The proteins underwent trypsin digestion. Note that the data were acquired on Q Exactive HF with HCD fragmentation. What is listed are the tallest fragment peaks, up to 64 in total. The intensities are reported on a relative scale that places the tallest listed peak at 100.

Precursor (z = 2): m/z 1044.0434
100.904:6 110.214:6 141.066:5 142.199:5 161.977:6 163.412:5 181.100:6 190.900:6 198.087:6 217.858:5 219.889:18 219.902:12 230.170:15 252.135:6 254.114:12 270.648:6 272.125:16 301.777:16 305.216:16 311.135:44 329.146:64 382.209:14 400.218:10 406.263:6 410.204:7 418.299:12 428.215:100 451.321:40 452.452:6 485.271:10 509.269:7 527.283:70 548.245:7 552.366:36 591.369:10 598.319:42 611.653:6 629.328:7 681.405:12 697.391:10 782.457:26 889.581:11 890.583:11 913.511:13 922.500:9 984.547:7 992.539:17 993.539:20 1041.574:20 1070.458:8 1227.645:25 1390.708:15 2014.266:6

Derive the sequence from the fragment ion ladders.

The neutral mass is 2086.072 Da for the 2+ precursor at m/z 1044.0434.

y series, read from the C-terminus, starting from water plus a proton (19.018):
y1 451.321: +432.303 = K(+304.21)
y2 552.366: +101.045 = T
y3 681.405: +129.039 = E
y4 782.457: +101.052 = T
y5 913.511: +131.054 = M
y6 984.547: +71.036 = A
y7 1041.574: +57.027 = G
y 1227.645: +186.071 = possibly W, or A + D, or E + G (order not shown)
y 1390.708: +163.063 = Y
Difference between MH+ and the last y ion: 696.37 = an open gap

The b series is read from the N-terminus and starts from a proton (1.007):
b 272.125: +271.118 = possibly D + R (order not shown)
b 329.146: +57.021 = G
b 428.215: +99.069 = V
b 527.283: +99.068 = V
b 598.319: +71.036 = A
b 697.391: +99.072 = V

So far the sequence reads <271.118>GVVAVY<186.071>GAMTETK(+304.21), with masses in place of the unread parts.

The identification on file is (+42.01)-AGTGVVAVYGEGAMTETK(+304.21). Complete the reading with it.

- (+42.01)-AGT: calculated 271.117, observed 271.118
- GE: calculated 186.064, observed 186.071
Total: 2086.058 Da calculated, 2086.072 Da from the precursor.

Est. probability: 90%
Fragment ions: 254.11 b3-H2O, 272.13 b3, 305.22 whole tag, 311.14 b4-H2O, 329.15 b4, 400.22 a5, 410.20 b5-H2O, 428.22 b5, 451.32 y1, 509.27 b6-H2O, 527.28 b6, 552.37 y2, 598.32 b7, 681.41 y3, 697.39 b8, 782.46 y4, 913.51 y5, 984.55 y6, 1041.57 y7, 1227.65 y9, 1390.71 y10